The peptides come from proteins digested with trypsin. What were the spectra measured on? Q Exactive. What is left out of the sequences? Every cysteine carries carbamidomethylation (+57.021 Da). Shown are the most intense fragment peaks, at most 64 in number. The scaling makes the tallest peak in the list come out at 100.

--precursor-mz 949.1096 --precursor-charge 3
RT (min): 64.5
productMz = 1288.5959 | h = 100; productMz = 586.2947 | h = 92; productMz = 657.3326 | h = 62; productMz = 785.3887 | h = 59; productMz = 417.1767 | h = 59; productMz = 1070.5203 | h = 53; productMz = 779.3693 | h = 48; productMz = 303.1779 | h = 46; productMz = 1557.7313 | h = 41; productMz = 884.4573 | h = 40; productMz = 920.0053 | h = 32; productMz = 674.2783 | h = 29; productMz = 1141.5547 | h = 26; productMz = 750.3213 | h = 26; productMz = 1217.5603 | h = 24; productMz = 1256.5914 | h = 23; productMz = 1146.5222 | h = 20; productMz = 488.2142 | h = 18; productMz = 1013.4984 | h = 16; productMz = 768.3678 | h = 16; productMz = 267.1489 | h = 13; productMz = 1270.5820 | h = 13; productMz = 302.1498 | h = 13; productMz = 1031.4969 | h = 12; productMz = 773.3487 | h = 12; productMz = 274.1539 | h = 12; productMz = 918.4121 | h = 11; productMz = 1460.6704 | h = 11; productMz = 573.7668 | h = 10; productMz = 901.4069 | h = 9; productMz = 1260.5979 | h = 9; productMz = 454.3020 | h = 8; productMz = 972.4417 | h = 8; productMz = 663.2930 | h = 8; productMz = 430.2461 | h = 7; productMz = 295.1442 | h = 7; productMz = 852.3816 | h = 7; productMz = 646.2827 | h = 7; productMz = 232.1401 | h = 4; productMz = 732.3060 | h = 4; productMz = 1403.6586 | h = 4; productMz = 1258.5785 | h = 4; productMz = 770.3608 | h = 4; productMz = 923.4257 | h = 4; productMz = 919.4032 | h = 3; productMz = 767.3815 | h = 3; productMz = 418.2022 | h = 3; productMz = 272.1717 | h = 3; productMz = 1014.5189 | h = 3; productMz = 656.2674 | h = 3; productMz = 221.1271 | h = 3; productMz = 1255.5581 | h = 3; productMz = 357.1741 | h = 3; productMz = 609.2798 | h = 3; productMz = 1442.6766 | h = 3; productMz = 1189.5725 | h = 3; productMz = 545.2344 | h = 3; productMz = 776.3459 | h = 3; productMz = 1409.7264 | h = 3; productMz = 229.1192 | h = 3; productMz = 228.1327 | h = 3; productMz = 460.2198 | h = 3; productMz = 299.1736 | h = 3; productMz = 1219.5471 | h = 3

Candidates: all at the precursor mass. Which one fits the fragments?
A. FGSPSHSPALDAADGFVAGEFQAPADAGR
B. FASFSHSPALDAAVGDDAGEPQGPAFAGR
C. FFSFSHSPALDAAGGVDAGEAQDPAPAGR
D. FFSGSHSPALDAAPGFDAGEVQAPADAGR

Answer: D, FFSGSHSPALDAAPGFDAGEVQAPADAGR.

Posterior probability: 0.99
Peak identities: 228.1327 [VQ internal], 229.1192 [LD internal], 232.1401 [y2], 267.1489 [a2], 295.1442 [b2], 299.1736 [VQA internal], 302.1498 [PGF internal], 303.1779 [y3], 357.1741 [EVQ internal], 417.1767 [PGFD internal], 418.2022 [y4], 488.2142 [PGFDA internal], 545.2344 [PGFDAG internal], 573.7668 [b11++], 586.2947 [y6], 609.2798 [b12++], 657.3326 [y7], 663.2930 [b6], 732.3060 [b7-H2O], 750.3213 [b7], 767.3815 [y8-H2O], 768.3678 [y8-NH3], 770.3608 [y16-H2O++], 779.3693 [y16++], 785.3887 [y8], 884.4573 [y9], 918.4121 [b9], 972.4417 [b20-H2O++], 1013.4984 [y10], 1031.4969 [b10], 1070.5203 [y11], 1141.5547 [y12], 1146.5222 [b11], 1189.5725 [a12], 1217.5603 [b12], 1256.5914 [y13], 1260.5979 [a13], 1270.5820 [b13-H2O], 1288.5959 [b13], 1403.6586 [y14], 1442.6766 [b15], 1460.6704 [y15], 1557.7313 [y16]